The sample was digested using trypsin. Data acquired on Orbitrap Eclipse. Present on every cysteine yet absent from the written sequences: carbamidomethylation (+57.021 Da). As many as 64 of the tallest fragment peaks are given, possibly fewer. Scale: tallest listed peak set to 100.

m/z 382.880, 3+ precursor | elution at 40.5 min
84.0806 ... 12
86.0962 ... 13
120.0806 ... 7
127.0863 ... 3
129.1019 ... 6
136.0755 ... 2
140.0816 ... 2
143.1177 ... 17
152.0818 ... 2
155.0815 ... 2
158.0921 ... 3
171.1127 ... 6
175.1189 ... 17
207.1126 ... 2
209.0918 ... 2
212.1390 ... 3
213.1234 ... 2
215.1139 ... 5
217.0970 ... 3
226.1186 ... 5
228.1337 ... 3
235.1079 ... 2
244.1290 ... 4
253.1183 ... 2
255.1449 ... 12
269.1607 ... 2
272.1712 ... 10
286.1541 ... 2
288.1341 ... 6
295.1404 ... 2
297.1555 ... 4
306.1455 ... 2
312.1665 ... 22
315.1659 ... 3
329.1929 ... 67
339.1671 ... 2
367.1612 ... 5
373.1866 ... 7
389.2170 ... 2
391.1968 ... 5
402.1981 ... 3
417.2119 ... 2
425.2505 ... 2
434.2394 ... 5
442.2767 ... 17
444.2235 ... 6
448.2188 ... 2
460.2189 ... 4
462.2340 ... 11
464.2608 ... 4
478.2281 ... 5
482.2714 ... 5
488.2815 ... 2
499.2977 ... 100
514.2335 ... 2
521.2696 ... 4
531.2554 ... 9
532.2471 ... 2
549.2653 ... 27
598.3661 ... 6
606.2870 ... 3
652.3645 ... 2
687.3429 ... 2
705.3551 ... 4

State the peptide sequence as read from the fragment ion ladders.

The precursor, m/z 382.880 with charge state 3+, has neutral mass 1145.618 Da.

Reading the y ions from the C-terminus, with water plus a proton (19.018) as the start:
y1 175.1189: +156.1011 = R
y2 272.1712: +97.0523 = P
y3 329.1929: +57.0217 = G
y4 442.2767: +113.0838 = L/I
y5 499.2977: +57.0210 = G
y6 598.3661: +99.0684 = V
Delta mass, final y ion to intact peptide (MH+): 548.26 = unidentified residues

In the b series, reading runs from the N-terminus and begins at a proton (1.007):
b2 244.1290: +243.1217 = a mass that would fit D + K, or R + S
b3 391.1968: +147.0678 = F
b4 478.2281: +87.0313 = S
b5 549.2653: +71.0372 = A
b? 705.3551: +156.0898 = a mass that would fit R, or G + V

From these steps alone: [243.1217 Da]FSAVGLGPR. Each L may be isoleucine.

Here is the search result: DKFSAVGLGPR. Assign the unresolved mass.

DK accounts for the 243.1217 gap (calc. 243.122).
The peptide's calculated mass is 1145.619 Da.

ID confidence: high, 99%
Fragment assignments: 84.0806 is imm K-17, 86.0962 is imm L/I, 120.0806 is imm F, 127.0863 is int GP-28, 143.1177 is int AV-28, 155.0815 is int GP, 158.0921 is y1-17, 171.1127 is int AV, 175.1189 is y1, 207.1126 is int FS-28, 217.0970 is int FS-18, 226.1186 is b2-18, 228.1337 is int AVG, 235.1079 is int FS, 244.1290 is b2, 255.1449 is y2-17, 272.1712 is y2, 288.1341 is int FSA-18, 306.1455 is int FSA, 312.1665 is y3-17, 315.1659 is int SAVG, 329.1929 is y3, 373.1866 is b3-18, 391.1968 is b3, 425.2505 is y4-17, 434.2394 is int KFSA, 442.2767 is y4, 460.2189 is b4-18, 478.2281 is b4, 482.2714 is y5-17, 499.2977 is y5, 521.2696 is a5, 531.2554 is b5-18, 549.2653 is b5, 598.3661 is y6, 687.3429 is b7-18, 705.3551 is b7